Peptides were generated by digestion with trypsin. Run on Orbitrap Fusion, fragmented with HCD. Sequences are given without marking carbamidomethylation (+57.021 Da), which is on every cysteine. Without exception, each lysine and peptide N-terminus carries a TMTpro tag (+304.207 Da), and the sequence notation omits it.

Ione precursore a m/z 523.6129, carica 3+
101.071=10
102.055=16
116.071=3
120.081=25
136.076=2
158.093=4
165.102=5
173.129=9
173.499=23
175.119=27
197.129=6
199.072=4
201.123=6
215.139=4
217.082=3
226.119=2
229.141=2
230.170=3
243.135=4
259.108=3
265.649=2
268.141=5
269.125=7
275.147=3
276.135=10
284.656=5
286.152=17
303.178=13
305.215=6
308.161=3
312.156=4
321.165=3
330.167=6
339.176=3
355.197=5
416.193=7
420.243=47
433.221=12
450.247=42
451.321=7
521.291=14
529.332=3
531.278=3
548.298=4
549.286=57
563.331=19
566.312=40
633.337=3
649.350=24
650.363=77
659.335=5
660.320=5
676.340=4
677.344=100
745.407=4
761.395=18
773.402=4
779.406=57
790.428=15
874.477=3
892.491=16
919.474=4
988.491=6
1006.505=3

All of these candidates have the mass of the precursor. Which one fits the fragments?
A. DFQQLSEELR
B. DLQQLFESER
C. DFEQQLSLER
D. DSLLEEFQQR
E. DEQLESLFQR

DEQLESLFQR, candidate E. Count of matched b and y ions: 3 for A, 2 for B, 3 for C, 3 for D and 13 for E.

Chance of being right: 99%
Fragment ions: 677.344: b3, 650.363: y5, 549.286: b2, 779.406: y6, 420.243: b1, 450.247: y3, 175.119: y1, 120.081: immonium F, 649.350: a3, 563.331: y4, 761.395: y6-H2O, 286.152: y2-NH3, 892.491: y7, 102.055: immonium E, 790.428: b4, 521.291: a2, 303.178: y2, 433.221: y3-NH3, 276.135: int. FQ, 101.071: immonium Q, 173.129: int. SL-CO, 305.215: tag ion, 988.491: b6-H2O, 330.167: int. LES, 201.123: int. SL, 660.320: b3-NH3, 659.335: b3-H2O, 312.156: int. LES-H2O, 158.093: y1-NH3, 243.135: int. LE, 919.474: b5, 215.139: int. LE-CO, 773.402: b4-NH3, 199.072: int. ES-H2O, 633.337: y5-NH3, 874.477: y7-H2O, 1006.505: b6, 217.082: int. ES, 531.278: b2-H2O